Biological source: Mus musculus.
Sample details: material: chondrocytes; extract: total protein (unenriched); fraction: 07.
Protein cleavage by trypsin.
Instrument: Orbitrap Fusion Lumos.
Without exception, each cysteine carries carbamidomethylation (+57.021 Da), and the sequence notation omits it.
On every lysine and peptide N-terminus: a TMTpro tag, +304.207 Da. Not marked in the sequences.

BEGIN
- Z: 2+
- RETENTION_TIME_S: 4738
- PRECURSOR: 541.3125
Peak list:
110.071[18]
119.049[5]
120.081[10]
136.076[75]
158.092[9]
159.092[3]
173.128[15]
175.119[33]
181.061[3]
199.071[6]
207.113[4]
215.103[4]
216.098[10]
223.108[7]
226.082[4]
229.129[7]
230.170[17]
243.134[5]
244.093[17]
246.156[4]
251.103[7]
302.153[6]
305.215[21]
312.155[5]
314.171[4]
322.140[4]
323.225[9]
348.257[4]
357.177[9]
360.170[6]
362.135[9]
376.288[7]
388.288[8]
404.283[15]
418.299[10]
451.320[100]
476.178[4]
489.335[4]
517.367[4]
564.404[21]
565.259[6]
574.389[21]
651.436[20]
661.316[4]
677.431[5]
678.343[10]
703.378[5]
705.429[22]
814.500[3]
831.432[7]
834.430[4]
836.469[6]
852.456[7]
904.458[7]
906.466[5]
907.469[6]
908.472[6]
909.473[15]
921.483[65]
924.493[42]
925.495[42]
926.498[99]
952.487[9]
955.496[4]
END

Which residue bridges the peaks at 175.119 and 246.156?
gap=71.037; residue=alanine (A); residue mass=71.037

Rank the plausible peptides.
1. VLGMMAR (almost certain, 99%)

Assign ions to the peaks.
{"y1 +R": 175.12, "y2 +A": 246.16, "y5 +GMM": 565.26, "y6 +L": 678.34, "b1 +V": 404.28, "b2 +L": 517.37, "b3 +G": 574.39, "b4 +M": 705.43, "b5 +M": 836.47, "y1-NH3": 158.09, "y2-NH3": 229.13, "y3-NH3": 360.17, "y6-NH3": 661.32, "a1": 376.29, "a4": 677.43, "whole tag": 305.22}

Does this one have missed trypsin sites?
It has none.

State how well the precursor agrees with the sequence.
Error -0.4 ppm vs. calculated m/z 541.3127.

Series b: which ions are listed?
b1, b2, b3, b4 and b5.